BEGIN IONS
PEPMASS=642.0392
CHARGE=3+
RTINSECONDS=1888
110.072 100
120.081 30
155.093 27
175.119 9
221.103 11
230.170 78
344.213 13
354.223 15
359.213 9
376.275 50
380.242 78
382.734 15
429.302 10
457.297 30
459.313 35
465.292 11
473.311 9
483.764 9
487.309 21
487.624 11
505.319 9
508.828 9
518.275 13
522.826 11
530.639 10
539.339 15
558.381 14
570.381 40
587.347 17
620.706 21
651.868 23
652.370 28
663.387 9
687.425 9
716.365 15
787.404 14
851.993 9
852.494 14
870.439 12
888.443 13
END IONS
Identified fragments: 376.275 y1; 380.242 b3^2+; 487.309 b5^2+; 522.826 b6^2+; 587.347 b7^2+; 651.868 b8^2+; 459.313 y2-CH4SO; 558.381 y3-CH4SO; 687.425 y4-CH4SO; 620.706 parent-CH4SO^3+; 230.170 cleaved tag; 652.370 b8^2+ isotope
Top candidate: (tmt)-K(tmt)GDLTAEEVM(ox)K(tmt) (high, 99%)
Chemical formula: C75[13C]12H149N16[15N]3O26S
Theoretical neutral mass: 1923.0955 Da
Error: +0.1 ppm
Matched intensity: 44%
Bonds covered: 6 of 10
From protein: Uncharacterized protein KIAA1143 homolog (Q8K039)
Position in protein: 64-74
Species: Mus musculus
Observed mass: 1923.096 Da

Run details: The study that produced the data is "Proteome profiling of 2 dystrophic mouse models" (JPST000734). The sample derives from Mus musculus. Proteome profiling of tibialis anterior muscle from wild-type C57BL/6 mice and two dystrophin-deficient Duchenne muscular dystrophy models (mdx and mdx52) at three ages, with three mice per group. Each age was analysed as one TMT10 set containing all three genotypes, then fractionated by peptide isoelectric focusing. Experimental condition: strain: C57BL/6 background; material: tibialis anterior muscle; health: mixed: healthy and Duchenne muscular dystrophy models; multiplexed genotypes: wild type, mdx, mdx52 (3 mice each); fraction: IEF fraction 64. Enzyme used for proteolysis: trypsin. Peptides were fragmented with HCD and the spectra were recorded on Q Exactive.